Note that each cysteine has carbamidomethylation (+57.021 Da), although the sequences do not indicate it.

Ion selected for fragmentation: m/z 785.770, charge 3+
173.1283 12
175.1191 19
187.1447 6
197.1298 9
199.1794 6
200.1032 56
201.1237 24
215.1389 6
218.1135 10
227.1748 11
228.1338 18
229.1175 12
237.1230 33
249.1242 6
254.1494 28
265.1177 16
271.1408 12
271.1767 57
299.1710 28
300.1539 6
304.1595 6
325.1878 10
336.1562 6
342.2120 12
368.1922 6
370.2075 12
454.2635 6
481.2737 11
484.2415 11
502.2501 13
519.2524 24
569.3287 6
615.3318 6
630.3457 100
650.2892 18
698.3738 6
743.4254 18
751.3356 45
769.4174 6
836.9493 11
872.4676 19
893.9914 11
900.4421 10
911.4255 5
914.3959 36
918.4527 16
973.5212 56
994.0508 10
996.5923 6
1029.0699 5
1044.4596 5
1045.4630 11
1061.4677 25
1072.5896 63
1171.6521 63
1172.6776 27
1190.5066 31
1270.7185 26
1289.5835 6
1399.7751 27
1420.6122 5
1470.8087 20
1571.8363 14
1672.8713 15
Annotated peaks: 173.1283: SL-CO internal, 187.1447: LT-CO internal, 197.1298: LT-H2O internal, 199.1794: LL-CO internal, 200.1032: b3, 201.1237: SL internal, 215.1389: LT internal, 227.1748: LL internal, 228.1338: AGV internal, 229.1175: EV internal, 271.1767: a4, 299.1710: b4, 300.1539: AEV internal, 342.2120: a5, 370.2075: b5, 484.2415: PKEE internal, 630.3457: y5, 743.4254: y6, 836.9493: y15++, 872.4676: y7, 973.5212: y8, 1029.0699: y19++, 1072.5896: y9, 1171.6521: y10, 1270.7185: y11, 1399.7751: y12, 1470.8087: y13, 1571.8363: y14, 1672.8713: y15
Suggested sequence: AAGVASLLTTAEVVVTEIPKEEK, probability 0.98
PTMs: none
Formula: C104H179N25O36
Monoisotopic mass: 2354.2945 Da
Organism: Homo sapiens

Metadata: Source species: Homo sapiens. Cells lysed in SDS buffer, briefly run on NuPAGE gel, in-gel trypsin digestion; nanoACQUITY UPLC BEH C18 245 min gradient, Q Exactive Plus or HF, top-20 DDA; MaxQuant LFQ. Fragmentation was carried out by HCD.